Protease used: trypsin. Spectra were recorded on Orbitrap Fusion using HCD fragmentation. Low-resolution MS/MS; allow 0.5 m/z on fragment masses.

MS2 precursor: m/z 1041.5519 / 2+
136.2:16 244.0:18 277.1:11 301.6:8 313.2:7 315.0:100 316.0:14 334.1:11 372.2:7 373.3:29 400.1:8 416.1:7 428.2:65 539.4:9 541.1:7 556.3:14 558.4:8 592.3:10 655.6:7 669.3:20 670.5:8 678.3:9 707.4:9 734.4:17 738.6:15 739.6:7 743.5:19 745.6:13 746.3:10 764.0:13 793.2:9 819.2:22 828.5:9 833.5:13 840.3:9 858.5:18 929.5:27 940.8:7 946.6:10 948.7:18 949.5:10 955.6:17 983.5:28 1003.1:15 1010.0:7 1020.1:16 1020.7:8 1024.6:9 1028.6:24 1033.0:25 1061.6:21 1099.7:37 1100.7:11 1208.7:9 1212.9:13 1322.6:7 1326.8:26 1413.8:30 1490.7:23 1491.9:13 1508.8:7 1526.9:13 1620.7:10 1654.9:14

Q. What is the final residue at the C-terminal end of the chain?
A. R (arginine).

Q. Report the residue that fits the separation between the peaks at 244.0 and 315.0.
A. Gap 71.0: alanine (A), residue mass 71.0.

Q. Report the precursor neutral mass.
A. It comes to 2081.089 Da, via (m/z − 1.00728) × 2.

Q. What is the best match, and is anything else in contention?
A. [+43.0058]-EAAIQLSNIAVADANGKPTR
Confidence in the match: 90%

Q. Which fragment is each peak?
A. y3 (373.3); y5 (558.4); y7 (743.5); y8 (858.5); y9 (929.5); y10 (1028.6); y11 (1099.7); y13 (1326.8); y14 (1413.8); y14++ (707.4); y15 (1526.9); y15++ (764.0); y16 (1654.9); b2 (244.0); b3 (315.0); b4 (428.2); b5 (556.3); b6 (669.3); b9 (983.5); y15-H2O (1508.8); b5-NH3 (539.4); b13-NH3 (1322.6); a9 or y19++ (955.6); b6 isotope (670.5); y11 isotope (1100.7)

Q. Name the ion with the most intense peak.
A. You are looking at b3 at m/z 315.0, which corresponds to the first 3 residues (EAA), charge 1+.

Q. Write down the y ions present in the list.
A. y3, y5, y7, y8, y9, y10, y11, y13, y14, y15 and y16.